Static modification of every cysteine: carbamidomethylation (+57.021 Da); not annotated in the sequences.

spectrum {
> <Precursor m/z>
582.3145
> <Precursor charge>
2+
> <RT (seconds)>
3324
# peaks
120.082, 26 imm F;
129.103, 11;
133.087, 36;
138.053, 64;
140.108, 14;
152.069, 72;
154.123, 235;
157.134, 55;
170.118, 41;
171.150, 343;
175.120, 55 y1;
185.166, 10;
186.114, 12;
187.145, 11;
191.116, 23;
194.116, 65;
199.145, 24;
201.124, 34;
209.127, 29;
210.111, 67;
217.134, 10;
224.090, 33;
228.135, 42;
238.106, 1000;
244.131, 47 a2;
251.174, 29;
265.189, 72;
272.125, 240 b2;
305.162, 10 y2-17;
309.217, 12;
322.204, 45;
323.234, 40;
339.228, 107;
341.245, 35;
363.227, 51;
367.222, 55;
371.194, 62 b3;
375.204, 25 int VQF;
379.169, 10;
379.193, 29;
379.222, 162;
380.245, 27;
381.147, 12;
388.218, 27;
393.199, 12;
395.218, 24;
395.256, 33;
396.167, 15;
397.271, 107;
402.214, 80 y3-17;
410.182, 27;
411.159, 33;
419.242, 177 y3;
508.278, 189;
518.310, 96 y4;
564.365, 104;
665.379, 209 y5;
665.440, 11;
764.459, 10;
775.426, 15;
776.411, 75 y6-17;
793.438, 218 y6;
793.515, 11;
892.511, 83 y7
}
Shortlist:
#1 [+43.0058]-DIVQFVPFR [85%]
Molecular formula: C55H82N14O14; Calculated monoisotopic mass: 1162.6135 Da; Bonds covered: 6 of 8; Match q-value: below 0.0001; Measured neutral mass: 1162.614 Da

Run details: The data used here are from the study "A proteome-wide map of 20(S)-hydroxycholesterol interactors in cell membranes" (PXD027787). The biological material was derived from Mus musculus. For digestion, trypsin was used. Fragmentation = HCD.